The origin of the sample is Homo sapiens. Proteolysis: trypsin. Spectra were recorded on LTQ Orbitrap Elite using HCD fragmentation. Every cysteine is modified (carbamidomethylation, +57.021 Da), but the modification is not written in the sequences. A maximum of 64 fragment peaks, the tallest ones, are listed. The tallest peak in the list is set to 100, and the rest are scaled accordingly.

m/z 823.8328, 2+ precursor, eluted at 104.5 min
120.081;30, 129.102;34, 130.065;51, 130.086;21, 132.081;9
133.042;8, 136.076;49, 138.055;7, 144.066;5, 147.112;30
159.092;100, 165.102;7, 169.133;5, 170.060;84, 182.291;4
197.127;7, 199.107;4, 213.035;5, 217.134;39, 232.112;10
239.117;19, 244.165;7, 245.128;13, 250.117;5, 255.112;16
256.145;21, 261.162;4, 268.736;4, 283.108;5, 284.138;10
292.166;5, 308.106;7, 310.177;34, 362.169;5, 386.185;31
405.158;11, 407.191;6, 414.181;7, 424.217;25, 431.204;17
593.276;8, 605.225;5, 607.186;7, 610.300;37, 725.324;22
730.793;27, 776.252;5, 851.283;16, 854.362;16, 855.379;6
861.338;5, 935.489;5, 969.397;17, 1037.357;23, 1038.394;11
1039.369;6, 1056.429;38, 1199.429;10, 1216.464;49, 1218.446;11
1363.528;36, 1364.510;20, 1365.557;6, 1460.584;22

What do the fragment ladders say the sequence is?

The neutral mass calculated from the precursor m/z 823.8328 and charge 2+ is 1645.651 Da.

In the y series, reading runs from the C-terminus and begins at water plus a proton (19.018):
y1 147.112: +128.094 = K
y2 310.177: +163.065 = Y
y3 424.217: +114.040 = N
y4 610.300: +186.083 = W
y5 725.324: +115.024 = D
y6 854.362: +129.038 = E
y7 969.397: +115.035 = D
y8 1056.429: +87.032 = S
y9 1216.464: +160.035 = C(+57.02)
y10 1363.528: +147.064 = F
y11 1460.584: +97.056 = P
MH+ minus the last y ion: 186.07 = W

From a start of one proton (1.007), the b ions read from the N-terminal end:
b2 284.138: +283.131 = a gap (could be P + W, in either order)
b3 431.204: +147.066 = F
b 1037.357: +606.153 = an open gap

The matching sequence is WPFCSDEDWNYK, which has a calculated mass of 1645.651 Da.

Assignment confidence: 0.99
Matched peaks:
ion	m/z
imm F	120.081
y1-H2O+	129.102
y1-NH3+	130.086
imm C(cam)	133.042
imm Y	136.076
y1+	147.112
imm W	159.092
internal PF-CO	217.134
internal PF	245.128
a2+	256.145
b2+	284.138
y2-H2O+	292.166
internal FC	308.106
y2+	310.177
internal PFC	405.158
y3-NH3+	407.191
y3+	424.217
b3+	431.204
y4-NH3+	593.276
y4+	610.300
y5+	725.324
y11++	730.793
y6+	854.362
y7+	969.397
b8+	1037.357
y8+	1056.429
y9-NH3+	1199.429
y9+	1216.464
y10+	1363.528
y11+	1460.584